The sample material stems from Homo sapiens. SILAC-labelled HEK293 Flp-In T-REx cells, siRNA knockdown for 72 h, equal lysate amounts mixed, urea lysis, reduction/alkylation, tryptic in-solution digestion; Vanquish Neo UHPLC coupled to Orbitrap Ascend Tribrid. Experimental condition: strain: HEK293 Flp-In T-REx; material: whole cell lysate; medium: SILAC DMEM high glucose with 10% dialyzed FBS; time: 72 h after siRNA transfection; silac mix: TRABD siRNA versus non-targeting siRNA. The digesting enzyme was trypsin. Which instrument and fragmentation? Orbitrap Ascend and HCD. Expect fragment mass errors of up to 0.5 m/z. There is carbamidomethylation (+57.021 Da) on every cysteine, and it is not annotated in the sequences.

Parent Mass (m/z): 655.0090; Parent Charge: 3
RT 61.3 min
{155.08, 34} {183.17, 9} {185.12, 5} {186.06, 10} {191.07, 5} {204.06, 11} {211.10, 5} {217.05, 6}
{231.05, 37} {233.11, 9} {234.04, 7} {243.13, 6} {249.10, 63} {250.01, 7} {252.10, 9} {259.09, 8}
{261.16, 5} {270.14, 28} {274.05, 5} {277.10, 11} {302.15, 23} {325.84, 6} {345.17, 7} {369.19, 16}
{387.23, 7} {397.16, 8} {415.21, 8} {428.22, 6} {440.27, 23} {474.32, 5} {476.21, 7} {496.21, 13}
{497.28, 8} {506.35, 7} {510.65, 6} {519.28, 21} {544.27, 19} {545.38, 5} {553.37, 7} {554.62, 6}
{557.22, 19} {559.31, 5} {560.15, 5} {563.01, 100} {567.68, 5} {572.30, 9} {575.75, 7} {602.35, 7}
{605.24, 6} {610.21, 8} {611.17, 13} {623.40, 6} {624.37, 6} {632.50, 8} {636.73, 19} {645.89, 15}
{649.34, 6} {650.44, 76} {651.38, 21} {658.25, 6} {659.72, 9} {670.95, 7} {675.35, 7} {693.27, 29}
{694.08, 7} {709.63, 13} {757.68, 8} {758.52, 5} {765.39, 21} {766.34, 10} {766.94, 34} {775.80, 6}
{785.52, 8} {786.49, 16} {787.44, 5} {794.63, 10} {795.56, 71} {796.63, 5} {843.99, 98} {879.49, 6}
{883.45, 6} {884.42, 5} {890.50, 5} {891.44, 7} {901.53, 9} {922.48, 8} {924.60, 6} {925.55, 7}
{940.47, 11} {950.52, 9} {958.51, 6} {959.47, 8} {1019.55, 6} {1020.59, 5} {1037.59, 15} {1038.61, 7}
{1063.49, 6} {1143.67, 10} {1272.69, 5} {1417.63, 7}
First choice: EFPGFLENQK[+8.0142]DPLAVDK[+8.0142]
Estimated confidence: 99%
PTMs: a heavy SILAC label on K10 and a heavy SILAC label on K17; Molecular formula: C77[13C]12H135N17[15N]4O28; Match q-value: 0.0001; Protein match: Protein S100-A10 (S100A10, P60903); Location: 38-54; Taxon: Homo sapiens; Neutral mass: 1962.005 Da
What each peak is:
155.08  y1
185.12  y3++
249.10  a2
252.10  y2-H2O
259.09  b2-H2O
270.14  y2
277.10  b2
369.19  y3
440.27  y4
553.37  y5
563.01  y15+++
572.30  y10++
636.73  y11++
650.44  y6
651.38  y6 isotope
693.27  y12++
765.39  y7
766.34  y7 isotope
766.94  y13++
786.49  y14-H2O++
795.56  y14++
843.99  y15++
883.45  y8-H2O
901.53  y8
1143.67  y10
1272.69  y11